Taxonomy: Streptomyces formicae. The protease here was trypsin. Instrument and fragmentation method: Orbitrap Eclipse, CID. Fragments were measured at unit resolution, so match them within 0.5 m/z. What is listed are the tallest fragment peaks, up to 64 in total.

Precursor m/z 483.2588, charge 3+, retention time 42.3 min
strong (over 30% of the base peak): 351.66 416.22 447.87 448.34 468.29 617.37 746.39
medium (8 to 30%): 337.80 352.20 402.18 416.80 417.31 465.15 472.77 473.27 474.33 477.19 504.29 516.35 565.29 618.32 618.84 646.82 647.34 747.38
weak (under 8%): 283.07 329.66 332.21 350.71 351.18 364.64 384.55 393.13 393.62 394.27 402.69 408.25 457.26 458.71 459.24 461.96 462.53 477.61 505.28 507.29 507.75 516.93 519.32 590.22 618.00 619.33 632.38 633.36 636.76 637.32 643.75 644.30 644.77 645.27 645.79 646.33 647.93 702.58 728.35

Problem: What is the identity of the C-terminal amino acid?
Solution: It is arginine (R).

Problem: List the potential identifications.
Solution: (+304.21)-YPHELSGGQR
How sure: 99%

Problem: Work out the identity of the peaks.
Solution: b4 2+ (416.22), b1 (468.29), y6 (617.37), b3 2+ (351.66), y7 (746.39), y5 (504.29), b5 2+ (472.77), b2 (565.29), y7 iso1 (747.38), b6 2+ (516.35), y5 iso1 (505.28), b9 2+ (637.32)

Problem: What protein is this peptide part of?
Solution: Oligopeptide transport system permease protein OppB (KY5_2636, A0A291Q8A5), residues 483 to 492; the same sequence is also encoded elsewhere (other genes: 4).

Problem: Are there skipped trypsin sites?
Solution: Zero.

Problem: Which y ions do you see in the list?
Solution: y5, y6 and y7.